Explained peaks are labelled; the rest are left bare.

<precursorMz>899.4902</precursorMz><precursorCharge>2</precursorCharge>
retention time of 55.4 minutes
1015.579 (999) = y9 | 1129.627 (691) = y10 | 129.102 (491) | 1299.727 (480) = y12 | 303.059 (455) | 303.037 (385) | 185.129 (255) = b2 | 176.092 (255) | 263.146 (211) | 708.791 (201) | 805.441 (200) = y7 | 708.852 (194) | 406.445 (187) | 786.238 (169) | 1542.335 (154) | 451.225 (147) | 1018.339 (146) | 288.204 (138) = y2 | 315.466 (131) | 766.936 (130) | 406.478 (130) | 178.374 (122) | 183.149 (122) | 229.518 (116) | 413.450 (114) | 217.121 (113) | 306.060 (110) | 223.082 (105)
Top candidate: LAENAGLNPISTVTELR, probability 90%
Chemical formula: C77H132N22O27
Monoisotopic mass: 1796.9632 Da
Matched intensity: 40%
Species: Homo sapiens
Precursor neutral mass: 1796.966 Da

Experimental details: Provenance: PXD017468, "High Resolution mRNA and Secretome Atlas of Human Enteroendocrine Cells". Derived from Homo sapiens. The sample: material: organoid conditioned medium; treatment: forskolin; dose: 10 µM; time: 24 h secretion after 5 days differentiation; extract: 10 kDa filtrate, endogenous peptides. Digestion protease: trypsin. Instrument and fragmentation method: Q Exactive HF, HCD.